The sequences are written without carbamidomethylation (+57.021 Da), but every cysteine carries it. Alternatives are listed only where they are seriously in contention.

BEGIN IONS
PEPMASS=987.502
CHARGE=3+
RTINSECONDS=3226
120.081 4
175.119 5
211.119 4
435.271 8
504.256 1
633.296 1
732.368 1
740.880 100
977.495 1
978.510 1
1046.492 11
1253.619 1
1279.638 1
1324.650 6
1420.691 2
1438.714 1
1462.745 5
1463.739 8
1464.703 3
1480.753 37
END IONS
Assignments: 1480.753 = b14; 740.880 = b14++; 1462.745 = b14-H2O; 1463.739 = b14-NH3; 732.368 = b14-NH3++; 120.081 = F immonium
Candidates:
  LKTVLSANADHMAQIEGLMDDVDFKAK (low)

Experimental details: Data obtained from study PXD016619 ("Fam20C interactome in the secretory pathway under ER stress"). The sample was obtained from Homo sapiens. Sample details: strain: HepG2; material: cells; genotype: FLAG-tagged Fam20C overexpression; extract: anti-FLAG immunoprecipitation, in-gel digest. The digestion used trypsin. Acquired on Q Exactive with HCD.